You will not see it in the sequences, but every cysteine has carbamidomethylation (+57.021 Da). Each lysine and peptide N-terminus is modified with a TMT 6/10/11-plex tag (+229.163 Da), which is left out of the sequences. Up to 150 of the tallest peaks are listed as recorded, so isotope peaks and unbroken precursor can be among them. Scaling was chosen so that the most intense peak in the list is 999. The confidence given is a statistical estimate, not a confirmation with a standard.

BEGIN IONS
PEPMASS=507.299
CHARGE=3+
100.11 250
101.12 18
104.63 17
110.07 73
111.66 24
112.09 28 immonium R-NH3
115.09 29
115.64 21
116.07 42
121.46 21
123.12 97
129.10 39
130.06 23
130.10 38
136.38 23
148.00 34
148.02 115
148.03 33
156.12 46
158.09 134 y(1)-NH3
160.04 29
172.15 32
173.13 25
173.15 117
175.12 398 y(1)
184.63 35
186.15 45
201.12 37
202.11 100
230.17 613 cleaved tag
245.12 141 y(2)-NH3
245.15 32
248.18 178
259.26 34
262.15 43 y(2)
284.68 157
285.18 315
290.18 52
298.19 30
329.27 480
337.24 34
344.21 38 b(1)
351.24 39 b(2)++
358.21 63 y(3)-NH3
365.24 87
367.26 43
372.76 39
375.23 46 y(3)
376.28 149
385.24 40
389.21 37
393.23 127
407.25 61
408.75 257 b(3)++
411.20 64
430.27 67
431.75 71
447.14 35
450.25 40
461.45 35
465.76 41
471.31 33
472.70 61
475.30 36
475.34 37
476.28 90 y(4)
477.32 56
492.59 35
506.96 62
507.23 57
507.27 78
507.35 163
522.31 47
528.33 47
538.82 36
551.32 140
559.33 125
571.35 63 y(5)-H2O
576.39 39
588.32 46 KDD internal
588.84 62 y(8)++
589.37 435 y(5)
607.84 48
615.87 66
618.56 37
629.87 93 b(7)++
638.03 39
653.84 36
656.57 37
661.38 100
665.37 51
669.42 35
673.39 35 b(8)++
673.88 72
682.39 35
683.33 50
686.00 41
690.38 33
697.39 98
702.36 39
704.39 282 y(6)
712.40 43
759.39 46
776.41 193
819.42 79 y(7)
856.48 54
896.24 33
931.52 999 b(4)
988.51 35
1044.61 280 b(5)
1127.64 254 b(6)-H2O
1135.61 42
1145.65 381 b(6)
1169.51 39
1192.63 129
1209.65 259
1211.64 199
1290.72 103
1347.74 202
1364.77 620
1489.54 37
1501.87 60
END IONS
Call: NKDDLTLSR [0.99]
Chemical formula: C59[13C]8H116N16[15N]2O21 | Theoretical neutral mass: 1518.8772 Da | Matched intensity: 39% | Protein: Microtubule-associated protein 2 (Map2, P20357) | Position in protein: 678-686 | Measured neutral mass: 1518.875 Da

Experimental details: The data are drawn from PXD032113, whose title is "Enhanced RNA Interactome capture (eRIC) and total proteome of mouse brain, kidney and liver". Species sampled: Mus musculus. Conditions of this sample: strain: C57BL/6J; genotype: wild type. Digestion: trypsin. Measurements were performed with Orbitrap Fusion Lumos as the instrument.